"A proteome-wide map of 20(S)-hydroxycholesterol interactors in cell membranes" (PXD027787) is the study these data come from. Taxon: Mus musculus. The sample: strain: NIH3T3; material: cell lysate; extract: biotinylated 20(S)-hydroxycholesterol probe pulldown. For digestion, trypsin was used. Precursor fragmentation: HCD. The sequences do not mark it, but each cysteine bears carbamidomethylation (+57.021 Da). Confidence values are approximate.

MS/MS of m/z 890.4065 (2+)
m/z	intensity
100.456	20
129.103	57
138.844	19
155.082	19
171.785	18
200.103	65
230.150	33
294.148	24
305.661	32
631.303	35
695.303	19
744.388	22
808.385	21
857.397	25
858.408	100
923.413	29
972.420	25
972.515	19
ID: GAAEDGDKLDIGNTEM(ox)K
Posterior probability: 0.90
Mods: oxidation on M16; Calculated mass: 1778.7993 Da; Intensity explained: 78%; Bond coverage: 5 of 16; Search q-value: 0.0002; Protein: B-cell receptor-associated protein 31 (Bcap31, Q61335); Observed mass: 1778.798 Da; Order taken from the database: G1-A3, E4-L9, G12-E15, M16-K17
Fragment matches: 858.408 = p-CH4SO(2+); 200.103 = b3; 129.103 = y1-H2O; 631.303 = y11-H2O(2+); 230.150 = y2-CH4SO; 923.413 = y8; 857.397 = b9; 972.420 = b10; 294.148 = y2; 744.388 = y7-CH4SO; 808.385 = y7; 695.303 = y6